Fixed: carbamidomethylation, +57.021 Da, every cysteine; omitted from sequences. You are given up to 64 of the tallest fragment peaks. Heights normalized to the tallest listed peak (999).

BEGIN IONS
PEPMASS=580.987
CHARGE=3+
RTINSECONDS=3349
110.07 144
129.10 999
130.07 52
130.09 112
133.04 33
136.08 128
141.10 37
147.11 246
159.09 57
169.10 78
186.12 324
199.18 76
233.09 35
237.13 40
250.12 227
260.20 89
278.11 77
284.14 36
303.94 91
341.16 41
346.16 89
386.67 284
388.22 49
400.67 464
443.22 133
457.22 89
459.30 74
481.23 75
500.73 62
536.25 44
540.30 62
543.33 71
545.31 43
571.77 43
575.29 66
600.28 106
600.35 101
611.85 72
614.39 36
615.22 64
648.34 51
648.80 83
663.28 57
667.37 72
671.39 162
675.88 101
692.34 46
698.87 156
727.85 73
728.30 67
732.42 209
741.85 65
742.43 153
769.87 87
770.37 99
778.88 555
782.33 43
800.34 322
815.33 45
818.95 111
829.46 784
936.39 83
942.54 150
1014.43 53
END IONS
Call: NYLQLLDRHEPSKK
Confidence in the match: 90%
PTMs: none
Chemical formula: C77H125N23O23
Calculated mass: 1739.9319 Da
Cleavages seen: 5 of 13
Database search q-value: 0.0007
Source protein: Insulin-like peptide INSL5 (Insl5, Q9WUG6)
Organism: Mus musculus
Measured neutral mass: 1739.939 Da
Order not shown by the fragments: N1-Y2, L5-E10, P11-K13
Peak assignments:
immonium H	110.07
y(1)-H2O	129.10
y(1)-NH3	130.09
immonium Y	136.08
y(1)	147.11
a(2)	250.12
b(2)	278.11
y(4)	459.30
y(10)++	611.85
y(11)-NH3++	667.37
y(11)++	675.88
y(12)++	732.42
Further peaks fit a co-eluting peptide: GKCTTDHISAAGPWLK, charge 3, m/z 581.30; its peaks: b(2) 186.12, y(2) 260.20, b(3) 346.16, y(4) 543.33, y(5) 600.35, b(6) 663.28, y(6) 671.39, b(7) 800.34, y(8) 829.46, y(9) 942.54

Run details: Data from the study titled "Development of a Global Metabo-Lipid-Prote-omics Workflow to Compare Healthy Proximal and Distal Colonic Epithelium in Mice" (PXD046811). The sample under study is from Mus musculus. Sample details: genotype: wild type; health: healthy. Protein cleavage by trypsin. Setup: Q Exactive HF-X, HCD.